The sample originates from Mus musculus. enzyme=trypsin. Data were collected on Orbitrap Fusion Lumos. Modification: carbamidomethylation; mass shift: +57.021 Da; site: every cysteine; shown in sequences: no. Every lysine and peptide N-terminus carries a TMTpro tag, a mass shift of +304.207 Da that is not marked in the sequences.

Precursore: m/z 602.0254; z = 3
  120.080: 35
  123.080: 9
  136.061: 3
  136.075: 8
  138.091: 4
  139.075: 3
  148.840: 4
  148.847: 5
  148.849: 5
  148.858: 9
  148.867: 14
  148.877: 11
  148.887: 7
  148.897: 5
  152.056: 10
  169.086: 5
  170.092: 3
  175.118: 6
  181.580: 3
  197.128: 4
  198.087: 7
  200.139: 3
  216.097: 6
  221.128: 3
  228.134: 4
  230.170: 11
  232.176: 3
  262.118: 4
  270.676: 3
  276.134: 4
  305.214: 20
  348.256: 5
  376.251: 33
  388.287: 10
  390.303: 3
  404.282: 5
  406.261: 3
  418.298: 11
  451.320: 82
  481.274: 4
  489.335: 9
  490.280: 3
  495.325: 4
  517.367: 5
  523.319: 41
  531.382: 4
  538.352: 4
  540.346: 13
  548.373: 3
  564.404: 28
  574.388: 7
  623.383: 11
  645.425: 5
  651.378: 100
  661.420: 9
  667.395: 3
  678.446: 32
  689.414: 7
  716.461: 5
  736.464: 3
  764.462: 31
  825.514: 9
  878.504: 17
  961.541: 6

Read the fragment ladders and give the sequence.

The precursor at m/z 602.0254, charge 3+, has a neutral mass of 1803.054 Da.

y ladder, read from the C-terminal end, beginning with water plus a proton (19.018):
y1 451.320: +432.302 = K(+304.21)
y2 564.404: +113.084 = L/I
y3 678.446: +114.042 = N
y4 825.514: +147.068 = F
MH+ - last y ion: 978.55 = an open gap

b series read N-terminus first; origin at a proton (1.007):
b1 376.251: +375.244 = A with the terminal +304.21
b2 523.319: +147.068 = F
b3 651.378: +128.059 = Q
b4 764.462: +113.084 = L/I
b5 878.504: +114.042 = N

b 878.504 plus y 825.514 differs from the neutral mass plus two protons by 101.05 = T

AFQINTFNLK is the matched peptide, and its calculated mass is 1803.054 Da. Caveat: nothing in these steps tells L from I.

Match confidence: 99%
Assigned peaks: b3 = 651.378; y1 = 451.320; b2 = 523.319; imm F = 120.080; b1 = 376.251; y3 = 678.446; b4 = 764.462; y2 = 564.404; tag ion = 305.214; b5 = 878.504; a3 = 623.383; y4 = 825.514; y3-NH3 = 661.420; internal NT-H2O = 198.087; b6-H2O = 961.541; internal NT = 216.097; a1 = 348.256; a2 = 495.325; internal FN = 262.118; internal FQ = 276.134; internal IN = 228.134; internal IN-CO = 200.139; a4 = 736.464